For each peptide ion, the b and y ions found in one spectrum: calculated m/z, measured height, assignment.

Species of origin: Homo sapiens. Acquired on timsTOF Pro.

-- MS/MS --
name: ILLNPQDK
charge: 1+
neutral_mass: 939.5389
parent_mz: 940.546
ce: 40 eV
Ion m/z   Rel. Int. annotation
=============================
262.1397  50        y2
390.1983  51        y3
454.3024  40        b4
487.2511  100       y4
551.3552  6         b5
601.2940  50        y5
679.4138  38        b6
714.3781  62        y6
794.4407  69        b7

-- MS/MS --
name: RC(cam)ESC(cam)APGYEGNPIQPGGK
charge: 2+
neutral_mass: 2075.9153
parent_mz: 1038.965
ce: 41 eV
Ion m/z   Rel. Int. annotation
=============================
358.2085  73        y4
486.2671  47        y5
861.3342  100       b7
1210.4615 41        b10
1381.5260 32        b12

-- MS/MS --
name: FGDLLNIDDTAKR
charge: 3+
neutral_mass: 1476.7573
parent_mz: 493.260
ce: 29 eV
Ion m/z   Rel. Int. annotation
=============================
303.2139  100       y2
320.1241  65        b3
353.1799  85        y6^2
374.2510  65        y3
590.3256  61        y5
705.3526  85        y6
818.4366  43        y7
932.4796  29        y8

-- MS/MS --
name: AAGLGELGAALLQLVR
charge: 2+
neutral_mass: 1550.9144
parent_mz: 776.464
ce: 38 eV
Ion m/z   Rel. Int. annotation
=============================
387.2714  43        y3
499.2511  40        b6
515.3300  41        y4
612.3351  52        b7
628.4141  50        y5
740.3937  26        b9
741.4981  32        y6
811.4308  40        b10
812.5353  45        y7
883.5724  100       y8
940.5938  95        y9
1037.5990 40        b12
1053.6779 54        y10
1182.7205 50        y11
1239.7419 23        y12

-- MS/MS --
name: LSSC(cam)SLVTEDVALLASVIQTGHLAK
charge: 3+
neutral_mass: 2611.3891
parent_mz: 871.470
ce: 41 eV
Ion m/z   Rel. Int. annotation
=============================
448.1860  45        b4
525.3143  62        y5
535.2181  31        b5
619.3668  100       y12^2
626.3621  35        y6
648.3021  59        b6
747.3705  36        b7
754.4206  69        y7
867.5047  44        y8
933.5202  65        y18^2
966.5731  50        y9
983.0544  41        y19^2
1053.6051 50        y10
1083.1124 41        y21^2
1092.4878 50        b10
1124.6422 59        y11
1141.5885 57        b22^2
1163.1278 44        y22^2
1237.7263 45        y12
1250.1598 40        y24^2
1262.5933 39        b12
1350.8103 55        y13
1375.6774 15        b13

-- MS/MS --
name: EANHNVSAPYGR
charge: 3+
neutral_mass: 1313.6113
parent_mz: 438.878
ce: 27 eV
Ion m/z   Rel. Int. annotation
=============================
232.1404  100       y2
395.2037  65        y3
432.2221  38        y8^2
452.1888  51        b4
492.2565  71        y4
563.2936  50        y5
566.2318  21        b5
650.3256  40        y6
665.3002  35        b6
749.3940  58        y7
752.3322  46        b7
863.4370  47        y8

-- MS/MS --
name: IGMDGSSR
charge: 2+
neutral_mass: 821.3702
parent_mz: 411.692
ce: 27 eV
Ion m/z   Rel. Int. annotation
=============================
349.1830  65        y3
406.2045  55        y4
521.2314  71        y5
652.2719  64        y6
709.2933  100       y7